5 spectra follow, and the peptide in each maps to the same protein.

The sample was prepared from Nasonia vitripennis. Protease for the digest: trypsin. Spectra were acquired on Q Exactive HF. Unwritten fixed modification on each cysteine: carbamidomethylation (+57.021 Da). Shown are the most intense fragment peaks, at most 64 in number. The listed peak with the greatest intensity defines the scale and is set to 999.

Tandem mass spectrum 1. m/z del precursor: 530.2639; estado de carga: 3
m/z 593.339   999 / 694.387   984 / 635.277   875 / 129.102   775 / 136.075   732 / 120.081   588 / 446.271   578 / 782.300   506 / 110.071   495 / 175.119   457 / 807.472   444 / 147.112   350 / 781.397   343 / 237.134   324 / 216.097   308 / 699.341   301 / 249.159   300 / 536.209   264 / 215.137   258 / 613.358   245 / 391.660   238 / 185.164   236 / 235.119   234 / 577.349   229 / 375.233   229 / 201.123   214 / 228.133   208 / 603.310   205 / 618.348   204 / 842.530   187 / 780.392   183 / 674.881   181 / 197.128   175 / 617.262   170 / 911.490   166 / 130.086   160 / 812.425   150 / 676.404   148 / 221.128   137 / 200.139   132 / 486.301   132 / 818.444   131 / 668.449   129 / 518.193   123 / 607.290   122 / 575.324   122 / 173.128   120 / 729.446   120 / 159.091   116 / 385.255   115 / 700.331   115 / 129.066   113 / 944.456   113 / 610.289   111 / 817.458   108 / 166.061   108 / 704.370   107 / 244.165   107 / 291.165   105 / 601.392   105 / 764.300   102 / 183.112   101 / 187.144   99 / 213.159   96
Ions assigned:
- 175.119: y1
- 375.233: y3
- 446.271: y4
- 593.339: y5
- 694.387: y6
- 807.472: y7
- 235.119: b2
- 536.209: b5
- 635.277: b6
- 391.660: b7^2+
- 575.324: y5-H2O
- 518.193: b5-H2O
- 617.262: b6-H2O
- 764.300: b7-H2O
- 173.128: internal-SL-CO
- 183.112: internal-SL-H2O
- 187.144: internal-IT-CO
- 197.128: internal-IT-H2O
- 201.123: internal-SL
- 215.137: internal-IT
- 110.071: imm. H
- 120.081: imm. F
Ranked matches:
  HPDADVM[Oxidation]ITFASLR (very strong, 99%)

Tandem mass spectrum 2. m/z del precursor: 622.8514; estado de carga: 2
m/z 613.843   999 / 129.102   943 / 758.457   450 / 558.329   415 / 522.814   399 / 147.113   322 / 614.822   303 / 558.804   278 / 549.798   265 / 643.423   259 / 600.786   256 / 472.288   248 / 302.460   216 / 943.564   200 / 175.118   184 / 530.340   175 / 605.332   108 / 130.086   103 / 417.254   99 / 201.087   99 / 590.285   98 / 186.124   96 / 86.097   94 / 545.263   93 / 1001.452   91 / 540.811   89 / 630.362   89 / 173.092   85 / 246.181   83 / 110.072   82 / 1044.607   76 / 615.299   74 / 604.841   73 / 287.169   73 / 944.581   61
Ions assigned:
- 147.113: y1
- 417.254: y3
- 530.340: y4
- 643.423: y5
- 758.457: y6
- 943.564: y8
- 472.288: y8^2+
- 1044.607: y9
- 522.814: y9^2+
- 558.329: y10^2+
- 201.087: b2
- 549.798: b10^2+
- 129.102: y1-H2O
- 130.086: y1-NH3
- 173.092: a2
- 613.843: parent-H2O^2+
- 186.124: internal-GK
- 287.169: internal-TGK
- 86.097: imm. L/I
Ranked matches:
  EATGKDLINRK (very strong, 99%)

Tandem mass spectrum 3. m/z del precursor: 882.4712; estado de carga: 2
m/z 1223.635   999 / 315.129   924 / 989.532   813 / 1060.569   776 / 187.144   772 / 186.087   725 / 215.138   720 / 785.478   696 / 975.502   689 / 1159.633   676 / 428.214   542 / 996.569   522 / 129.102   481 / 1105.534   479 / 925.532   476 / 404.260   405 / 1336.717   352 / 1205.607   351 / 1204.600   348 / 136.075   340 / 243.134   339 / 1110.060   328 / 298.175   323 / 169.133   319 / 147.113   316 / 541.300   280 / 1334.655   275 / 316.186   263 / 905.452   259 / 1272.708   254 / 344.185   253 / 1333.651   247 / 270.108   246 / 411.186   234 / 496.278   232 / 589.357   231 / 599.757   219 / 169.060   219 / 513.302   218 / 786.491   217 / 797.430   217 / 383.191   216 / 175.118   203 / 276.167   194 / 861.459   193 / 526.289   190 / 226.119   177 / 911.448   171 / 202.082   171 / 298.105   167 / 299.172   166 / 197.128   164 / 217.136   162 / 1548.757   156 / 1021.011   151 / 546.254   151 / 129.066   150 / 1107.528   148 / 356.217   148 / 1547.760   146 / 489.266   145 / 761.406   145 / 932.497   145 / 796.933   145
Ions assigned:
- 147.113: y1
- 589.357: y5
- 785.478: y7
- 989.532: y9
- 1060.569: y10
- 1223.635: y11
- 1336.717: y12
- 186.087: b2
- 315.129: b3
- 428.214: b4
- 541.300: b5
- 129.102: y1-H2O
- 925.532: y9-CH4SO
- 996.569: y10-CH4SO
- 1159.633: y11-CH4SO
- 1205.607: y11-H2O
- 169.060: b2-NH3
- 298.105: b3-NH3
- 411.186: b4-NH3
- 513.302: a5
- 298.175: internal-PVT
- 356.217: internal-ELL
- 526.289: internal-PVTEV
- 136.075: imm. Y
Ranked matches:
  GQELLYAGM[Oxidation]PVTEVLK (strong, 90%)
Probable second peptide in the scan: TITLEVEASDTIENVK, 2+, precursor 881.46. Ions: b2 215.138, b3 316.186, y4 489.266, y8 905.452, y10 1105.534, y11 1204.600, y12 1333.651

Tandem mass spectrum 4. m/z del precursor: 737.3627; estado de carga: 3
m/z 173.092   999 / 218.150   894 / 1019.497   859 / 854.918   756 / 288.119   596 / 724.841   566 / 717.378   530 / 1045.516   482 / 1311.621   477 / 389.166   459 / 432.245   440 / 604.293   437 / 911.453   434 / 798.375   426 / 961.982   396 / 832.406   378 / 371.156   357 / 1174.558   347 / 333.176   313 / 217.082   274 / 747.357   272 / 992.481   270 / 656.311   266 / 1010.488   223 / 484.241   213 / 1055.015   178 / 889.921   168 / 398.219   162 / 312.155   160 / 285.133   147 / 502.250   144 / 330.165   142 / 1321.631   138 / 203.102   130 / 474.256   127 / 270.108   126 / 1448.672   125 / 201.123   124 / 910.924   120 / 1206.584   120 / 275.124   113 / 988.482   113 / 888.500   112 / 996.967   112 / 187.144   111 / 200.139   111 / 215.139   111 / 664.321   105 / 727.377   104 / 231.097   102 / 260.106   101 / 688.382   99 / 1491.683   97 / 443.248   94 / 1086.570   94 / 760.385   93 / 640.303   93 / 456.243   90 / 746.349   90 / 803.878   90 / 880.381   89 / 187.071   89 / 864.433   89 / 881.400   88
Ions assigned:
- 218.150: y2
- 333.176: y3
- 432.245: y4
- 604.293: y6
- 717.378: y7
- 832.406: y8
- 1045.516: y11
- 1174.558: y12
- 1311.621: y13
- 656.311: y13^2+
- 1448.672: y14
- 724.841: y14^2+
- 798.375: y15^2+
- 854.918: y16^2+
- 911.453: y17^2+
- 961.982: y18^2+
- 1019.497: y19^2+
- 1055.015: y20^2+
- 173.092: b2
- 288.119: b3
- 389.166: b4
- 502.250: b5
- 640.303: b12^2+
- 747.357: b14^2+
- 889.921: b17^2+
- 996.967: b19^2+
- 200.139: y2-H2O
- 201.123: y2-NH3
- 1010.488: y19-H2O^2+
- 270.108: b3-H2O
- 371.156: b4-H2O
- 484.241: b5-H2O
- 474.256: a5
- 187.071: internal-AD
- 187.144: internal-TI-CO
- 215.139: internal-TI
- 217.082: internal-DT
- 275.124: internal-HH
- 285.133: internal-FH
- 312.155: internal-DTI-H2O
- 330.165: internal-DTI
- 398.219: internal-LFH
- 443.248: internal-DTIL
Ranked matches:
  TADTILFHHEGGVDIGDVDAK (very strong, 99%)

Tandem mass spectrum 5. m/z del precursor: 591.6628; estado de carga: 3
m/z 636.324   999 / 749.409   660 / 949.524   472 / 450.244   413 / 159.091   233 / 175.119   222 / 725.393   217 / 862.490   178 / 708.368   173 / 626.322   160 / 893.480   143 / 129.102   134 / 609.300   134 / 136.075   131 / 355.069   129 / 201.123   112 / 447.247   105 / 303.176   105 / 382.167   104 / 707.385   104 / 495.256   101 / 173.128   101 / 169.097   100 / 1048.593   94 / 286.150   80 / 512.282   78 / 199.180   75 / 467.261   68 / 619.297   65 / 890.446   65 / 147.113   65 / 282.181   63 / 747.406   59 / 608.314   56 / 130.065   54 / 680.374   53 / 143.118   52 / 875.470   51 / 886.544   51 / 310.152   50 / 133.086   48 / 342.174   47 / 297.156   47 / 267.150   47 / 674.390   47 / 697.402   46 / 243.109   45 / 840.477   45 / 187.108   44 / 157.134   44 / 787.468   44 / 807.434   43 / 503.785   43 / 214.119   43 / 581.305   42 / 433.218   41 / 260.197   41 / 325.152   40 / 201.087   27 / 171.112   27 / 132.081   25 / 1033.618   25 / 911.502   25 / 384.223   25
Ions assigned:
- 175.119: y1
- 303.176: y2
- 450.244: y3
- 636.324: y4
- 749.409: y5
- 862.490: y6
- 949.524: y7
- 1048.593: y8
- 243.109: b2
- 342.174: b3
- 512.282: b5
- 626.322: b7
- 725.393: b8
- 911.502: b10
- 286.150: y2-NH3
- 433.218: y3-NH3
- 619.297: y4-NH3
- 310.152: y4-NH3^2+
- 325.152: b3-NH3
- 382.167: b4-NH3
- 495.256: b5-NH3
- 608.314: b7-H2O
- 609.300: b7-NH3
- 707.385: b8-H2O
- 708.368: b8-NH3
- 807.434: b9-NH3
- 893.480: b10-H2O
- 697.402: a8
- 143.118: internal-GI-CO
- 169.097: internal-VS-H2O
- 171.112: internal-GI
- 173.128: internal-SL-CO
- 187.108: internal-VS
- 201.123: internal-SL
- 214.119: internal-NV
- 384.223: internal-NVGI
- 159.091: imm. W
Ranked matches:
  QNVGIGGVVSLLWFQR (very strong, 99%)

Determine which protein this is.
ATP-citrate synthase (100119651, A0A7M7H182).

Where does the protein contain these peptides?
EATGKDLINRK (8-18), TADTILFHHEGGVDIGDVDAK (127-147), HPDADVMITFASLR (550-563), GQELLYAGMPVTEVLK (836-851), QNVGIGGVVSLLWFQR (852-867).

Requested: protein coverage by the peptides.
Residue count: 78 covered of 1087 total (7%).